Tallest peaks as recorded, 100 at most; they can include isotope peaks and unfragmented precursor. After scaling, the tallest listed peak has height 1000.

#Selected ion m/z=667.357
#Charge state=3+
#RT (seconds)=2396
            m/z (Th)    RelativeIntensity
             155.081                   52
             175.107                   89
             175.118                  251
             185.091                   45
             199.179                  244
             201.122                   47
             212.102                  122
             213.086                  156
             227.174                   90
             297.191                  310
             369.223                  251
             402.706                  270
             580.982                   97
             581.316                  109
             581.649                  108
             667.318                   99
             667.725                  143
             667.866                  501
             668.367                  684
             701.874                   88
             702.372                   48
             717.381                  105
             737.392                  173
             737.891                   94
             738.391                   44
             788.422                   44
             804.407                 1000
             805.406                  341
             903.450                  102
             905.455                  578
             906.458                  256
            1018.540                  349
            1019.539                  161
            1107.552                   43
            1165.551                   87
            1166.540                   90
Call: TTGPGLADGIVITPSHNPPR 0.90
Modifications: none
Monoisotopic mass: 1999.0487 Da
Intensity explained: 62%
Precursor neutral mass: 1999.049 Da
Order taken from the database: T1-G3, P4-L6, D8-V11, P14-N17
Peak assignments:
155.081 internal-GP
175.107 a2
175.118 y1
185.091 b2-H2O
212.102 internal-NP
369.223 y3
402.706 y7^2+
580.982 y17^3+
581.316 y17^3+ M+1
581.649 y17^3+ M+2
701.874 y13^2+
702.372 y13^2+ M+1
737.392 y14^2+
737.891 y14^2+ M+1
738.391 y14^2+ M+2
804.407 y7
805.406 y7 M+1
905.455 y8
906.458 y8 M+1
1018.540 y9
1019.539 y9 M+1

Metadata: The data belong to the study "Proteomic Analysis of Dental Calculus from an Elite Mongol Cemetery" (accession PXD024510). Sample details: organism: Homo sapiens; material: dental calculus (archaeological); extract: SP3 protein extraction, trypsin digest. Enzyme: trypsin. The mass spectrometer used for acquisition was Q Exactive.